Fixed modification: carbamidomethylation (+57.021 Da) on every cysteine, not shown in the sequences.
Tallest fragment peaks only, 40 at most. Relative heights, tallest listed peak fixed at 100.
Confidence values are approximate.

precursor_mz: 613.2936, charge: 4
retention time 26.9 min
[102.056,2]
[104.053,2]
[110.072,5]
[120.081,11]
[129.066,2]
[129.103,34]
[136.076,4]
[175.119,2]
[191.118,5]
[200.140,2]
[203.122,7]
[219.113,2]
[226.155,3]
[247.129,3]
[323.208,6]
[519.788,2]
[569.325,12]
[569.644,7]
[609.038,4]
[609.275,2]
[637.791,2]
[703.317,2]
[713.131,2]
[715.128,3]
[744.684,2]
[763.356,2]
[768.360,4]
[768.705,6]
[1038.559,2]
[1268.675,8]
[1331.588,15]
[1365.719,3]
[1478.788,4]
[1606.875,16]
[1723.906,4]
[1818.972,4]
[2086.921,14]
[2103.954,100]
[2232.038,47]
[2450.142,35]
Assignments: {"175.119": "y1", "609.275": "y12 2+", "637.791": "y13 2+", "1331.588": "y14", "2103.954": "y21", "2232.038": "y22", "744.684": "y22 3+", "768.360": "y23 3+", "219.113": "b2", "2086.921": "y21-NH3", "191.118": "a2", "609.038": "parent-NH3 4+", "2450.142": "parent", "200.140": "internal AK", "226.155": "internal KP", "120.081": "F immonium", "136.076": "Y immonium"}
Best candidate: FAKPRNQGGYGGSSSSSSYGSGRR 90%
Molecular formula: C101H156N36O36
Calculated monoisotopic mass: 2449.1483 Da
Mass error: -1.2 ppm
Share of listed intensity explained: 65%
Backbone bonds with an ion: 7 of 23
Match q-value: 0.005
Taxon: Mus musculus
Observed mass: 2449.145 Da
Looks chimeric with: MVKEQKGKGPGGAPPKDL (3+, m/z 613.00): y2 247.129, y5 569.325, b13 1268.675, b14 1365.719, y15 1478.788, y16 1606.875

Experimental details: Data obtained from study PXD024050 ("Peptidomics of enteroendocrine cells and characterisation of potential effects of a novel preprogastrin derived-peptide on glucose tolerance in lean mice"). Taxonomy: Mus musculus. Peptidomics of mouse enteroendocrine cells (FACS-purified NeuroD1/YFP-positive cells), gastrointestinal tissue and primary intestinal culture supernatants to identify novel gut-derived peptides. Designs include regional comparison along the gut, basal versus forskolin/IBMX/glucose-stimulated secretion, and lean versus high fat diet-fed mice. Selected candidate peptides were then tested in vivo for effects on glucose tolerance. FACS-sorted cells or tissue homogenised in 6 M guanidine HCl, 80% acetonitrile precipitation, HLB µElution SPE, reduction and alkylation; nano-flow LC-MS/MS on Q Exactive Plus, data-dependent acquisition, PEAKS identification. Sample preparation did not include digestion with a protease.